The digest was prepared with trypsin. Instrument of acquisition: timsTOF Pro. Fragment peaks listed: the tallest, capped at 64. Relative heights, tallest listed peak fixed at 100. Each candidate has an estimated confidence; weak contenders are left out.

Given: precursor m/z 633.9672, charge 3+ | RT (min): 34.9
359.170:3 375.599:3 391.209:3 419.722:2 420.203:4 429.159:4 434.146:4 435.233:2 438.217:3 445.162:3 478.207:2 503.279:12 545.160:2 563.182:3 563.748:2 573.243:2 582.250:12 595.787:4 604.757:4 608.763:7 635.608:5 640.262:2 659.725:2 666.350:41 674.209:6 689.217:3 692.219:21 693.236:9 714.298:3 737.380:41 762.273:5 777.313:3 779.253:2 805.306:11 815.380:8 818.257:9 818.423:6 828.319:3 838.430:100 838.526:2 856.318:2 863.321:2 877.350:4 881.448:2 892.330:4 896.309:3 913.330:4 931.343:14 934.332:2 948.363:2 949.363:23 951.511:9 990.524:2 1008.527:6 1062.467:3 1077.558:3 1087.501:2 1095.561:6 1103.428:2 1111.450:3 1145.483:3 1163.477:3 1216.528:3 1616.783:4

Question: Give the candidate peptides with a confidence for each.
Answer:
  SC[Carbamidomethyl]ADEELSGITAYLADGK - probable, 90%

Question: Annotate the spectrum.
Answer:
m/z 838.430: y8
m/z 666.350: y6
m/z 737.380: y7
m/z 949.363: b9
m/z 692.219: b6
m/z 931.343: b9-H2O
m/z 503.279: y5
m/z 805.306: b7
m/z 951.511: y9
m/z 1008.527: y10
m/z 674.209: b6-H2O
m/z 1095.561: y11
m/z 892.330: b8
m/z 1163.477: b11
m/z 1077.558: y11-H2O
m/z 1145.483: b11-H2O
m/z 563.182: b5
m/z 1216.528: b12-H2O
m/z 419.722: y8 2+
m/z 545.160: b5-H2O
m/z 990.524: y10-H2O

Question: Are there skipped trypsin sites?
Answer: None were missed.

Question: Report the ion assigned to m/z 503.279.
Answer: Ion: y5. m/z: 503.279. Corresponds to the last 5 residues (LADGK), charge 1+.

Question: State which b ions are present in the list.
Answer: b5, b6, b7, b8, b9 and b11.